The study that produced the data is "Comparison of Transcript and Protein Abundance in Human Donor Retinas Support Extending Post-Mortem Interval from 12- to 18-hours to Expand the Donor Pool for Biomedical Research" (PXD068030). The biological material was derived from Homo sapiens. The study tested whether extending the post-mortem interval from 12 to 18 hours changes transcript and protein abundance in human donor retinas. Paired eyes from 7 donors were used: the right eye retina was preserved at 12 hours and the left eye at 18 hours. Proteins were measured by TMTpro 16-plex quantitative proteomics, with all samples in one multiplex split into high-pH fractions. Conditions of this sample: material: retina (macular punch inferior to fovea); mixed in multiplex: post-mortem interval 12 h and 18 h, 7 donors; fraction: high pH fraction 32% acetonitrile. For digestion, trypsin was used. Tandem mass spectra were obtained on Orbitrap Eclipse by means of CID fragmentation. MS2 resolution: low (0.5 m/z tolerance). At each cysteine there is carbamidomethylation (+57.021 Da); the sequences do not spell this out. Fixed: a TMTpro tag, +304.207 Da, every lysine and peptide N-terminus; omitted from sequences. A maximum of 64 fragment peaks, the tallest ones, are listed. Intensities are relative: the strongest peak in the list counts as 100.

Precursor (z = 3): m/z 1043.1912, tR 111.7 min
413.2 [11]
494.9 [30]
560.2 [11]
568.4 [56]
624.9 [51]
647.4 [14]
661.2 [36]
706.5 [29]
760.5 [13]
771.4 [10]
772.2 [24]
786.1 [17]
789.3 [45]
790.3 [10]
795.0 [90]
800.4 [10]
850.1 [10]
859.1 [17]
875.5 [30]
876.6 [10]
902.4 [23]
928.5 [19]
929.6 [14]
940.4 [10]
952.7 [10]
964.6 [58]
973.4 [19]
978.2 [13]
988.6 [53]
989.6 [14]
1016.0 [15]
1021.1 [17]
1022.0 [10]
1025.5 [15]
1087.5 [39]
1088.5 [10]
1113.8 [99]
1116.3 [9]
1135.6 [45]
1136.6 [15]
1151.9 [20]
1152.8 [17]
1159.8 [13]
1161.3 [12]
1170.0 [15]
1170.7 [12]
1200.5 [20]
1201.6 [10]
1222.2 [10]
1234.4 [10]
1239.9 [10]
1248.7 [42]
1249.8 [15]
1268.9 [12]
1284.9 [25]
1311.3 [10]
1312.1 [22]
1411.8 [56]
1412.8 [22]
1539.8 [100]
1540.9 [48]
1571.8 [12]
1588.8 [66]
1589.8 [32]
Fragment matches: y3+ = 413.2 | y4+ = 560.2 | b7++ = 568.4 | b8++ = 624.9 | b3+ = 647.4 | y5+ = 661.2 | b4+ = 760.5 | y6-H2O+ = 771.4 | y6+ = 789.3 | y6+ isotope = 790.3 | y13++ = 795.0 | y14-H2O++ = 850.1 | y14++ = 859.1 | b5+ = 875.5 | b5+ isotope = 876.6 | y7+ = 902.4 | y15++ = 940.4 | b13++ = 964.6 | y8+ = 973.4 | b6+ = 988.6 | b6+ isotope = 989.6 | b14++ = 1021.1 | y9+ = 1087.5 | y9+ isotope = 1088.5 | b16++ = 1113.8 | b7+ = 1135.6 | b7+ isotope = 1136.6 | b17-H2O++ = 1161.3 | y10+ = 1200.5 | y10+ isotope = 1201.6 | b18++ = 1234.4 | b8+ = 1248.7 | b8+ isotope = 1249.8 | b19++ = 1284.9 | b9+ = 1411.8 | b9+ isotope = 1412.8 | b10+ = 1539.8 | b10+ isotope = 1540.9 | y13+ = 1588.8 | y13+ isotope = 1589.8
Proposed sequence: DNIIDLFLYQPQYLNAIQTM(ox)CPH - 0.98
PTMs: oxidation on M20
Precursor error: +1.2 ppm
Matched intensity: 78%
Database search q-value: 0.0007
Protein match: Eukaryotic translation initiation factor 3 subunit E (EIF3E, P60228)
Neutral mass: 3126.552 Da
Cleavage: one end was not made by the enzyme
Order not shown by the fragments: D1-I3, P11-Y13, C21-H23